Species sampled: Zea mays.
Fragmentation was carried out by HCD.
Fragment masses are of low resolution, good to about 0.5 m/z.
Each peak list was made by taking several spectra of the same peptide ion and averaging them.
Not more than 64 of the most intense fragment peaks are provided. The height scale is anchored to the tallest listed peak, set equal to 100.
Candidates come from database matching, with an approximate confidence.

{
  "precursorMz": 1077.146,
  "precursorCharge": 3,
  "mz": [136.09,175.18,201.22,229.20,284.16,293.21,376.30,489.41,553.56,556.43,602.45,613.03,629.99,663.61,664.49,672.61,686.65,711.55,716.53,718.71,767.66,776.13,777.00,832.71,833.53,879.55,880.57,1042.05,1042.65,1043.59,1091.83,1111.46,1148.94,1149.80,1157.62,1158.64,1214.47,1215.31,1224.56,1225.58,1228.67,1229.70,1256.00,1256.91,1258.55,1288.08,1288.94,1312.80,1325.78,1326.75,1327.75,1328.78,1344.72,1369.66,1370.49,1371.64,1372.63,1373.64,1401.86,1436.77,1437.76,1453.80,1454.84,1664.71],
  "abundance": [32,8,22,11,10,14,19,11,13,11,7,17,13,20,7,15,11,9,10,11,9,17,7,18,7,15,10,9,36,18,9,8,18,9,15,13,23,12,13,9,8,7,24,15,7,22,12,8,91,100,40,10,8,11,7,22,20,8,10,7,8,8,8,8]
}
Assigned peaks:
m/z 175.18: y1 +R
m/z 376.30: y3 +SN
m/z 489.41: y4 +I
m/z 602.45: y5 +L
m/z 716.53: y6 +N
m/z 879.55: y7 +Y
m/z 1042.65: y8 +Y
m/z 1157.62: y9 +D
m/z 1228.67: y10 +A
m/z 1325.78: y11 +P
m/z 663.61: y11 2+
m/z 1453.80: y12 +Q
m/z 1224.56: b11
m/z 613.03: b11 2+
m/z 1371.64: b12 +F
m/z 686.65: b12 2+
m/z 832.71: b14 2+ +YE
m/z 1436.77: y12-NH3
m/z 136.09: immonium Y
m/z 880.57: y7 13C
m/z 1043.59: y8 13C
m/z 1158.64: y9 13C
m/z 1225.58: b11 13C
m/z 1229.70: y10 13C
m/z 1372.63: b12 13C
m/z 1437.76: y12-NH3 13C
m/z 1454.84: y12 13C
Suggested sequence: LPSADHEEDDDFYELQPADYYNLISNR (very high, 99%)
Chemical formula: C142H201N35O52; Residues the ladder does not order: L1-D11, Y13-E14, S25-N26